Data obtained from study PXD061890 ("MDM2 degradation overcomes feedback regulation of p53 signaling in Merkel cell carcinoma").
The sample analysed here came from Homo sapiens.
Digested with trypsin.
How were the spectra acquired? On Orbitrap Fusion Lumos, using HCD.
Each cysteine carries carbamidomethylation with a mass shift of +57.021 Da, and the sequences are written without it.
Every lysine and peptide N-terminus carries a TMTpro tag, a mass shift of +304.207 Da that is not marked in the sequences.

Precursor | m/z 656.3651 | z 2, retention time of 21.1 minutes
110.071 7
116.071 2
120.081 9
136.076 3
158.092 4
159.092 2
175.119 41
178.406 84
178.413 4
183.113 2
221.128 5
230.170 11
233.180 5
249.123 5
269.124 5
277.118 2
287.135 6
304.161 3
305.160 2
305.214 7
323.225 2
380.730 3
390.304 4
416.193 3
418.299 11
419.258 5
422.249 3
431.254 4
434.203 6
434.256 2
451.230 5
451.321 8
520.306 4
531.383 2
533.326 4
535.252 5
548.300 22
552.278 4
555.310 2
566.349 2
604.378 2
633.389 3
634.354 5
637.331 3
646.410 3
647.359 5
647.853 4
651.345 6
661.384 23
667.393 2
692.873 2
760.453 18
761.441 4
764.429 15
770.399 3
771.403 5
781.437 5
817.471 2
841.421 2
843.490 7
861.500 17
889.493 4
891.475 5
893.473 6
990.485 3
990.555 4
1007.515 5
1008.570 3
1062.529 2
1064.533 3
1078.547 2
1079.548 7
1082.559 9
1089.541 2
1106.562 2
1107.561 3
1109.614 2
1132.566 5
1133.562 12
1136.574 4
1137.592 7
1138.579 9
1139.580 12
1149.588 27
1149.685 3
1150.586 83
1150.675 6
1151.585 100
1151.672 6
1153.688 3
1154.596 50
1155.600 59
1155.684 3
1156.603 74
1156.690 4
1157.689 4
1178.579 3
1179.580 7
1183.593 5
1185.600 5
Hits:
- NEIVTFER (confidence 99%)
Modifications: only the fixed ones
Formula: C52[13C]7H95N13[15N]2O18
Precursor mass error: +0.1 ppm
Source protein: RNA-binding protein FXR1 (FXR1, P51114)
Protein positions: 104-111
Species: Homo sapiens
Observed mass: 1310.716 Da
Termini: one end was not made by the enzyme
Marked peaks: 175.119 y1+, 304.161 y2+, 451.230 y3+, 552.278 y4+, 651.345 y5+, 764.429 y6+, 893.473 y7+, 419.258 b1+, 548.300 b2+, 661.384 b3+, 760.453 b4+, 861.500 b5+, 1008.570 b6+, 158.092 y1-NH3+, 287.135 y2-NH3+, 434.203 y3-NH3+, 535.252 y4-NH3+, 843.490 b5-H2O+, 990.555 b6-H2O+, 520.306 a2+, 633.389 a3+, 647.359 precursor-H2O++, 647.853 precursor-NH3++, 120.081 F immonium, 305.214 intact tag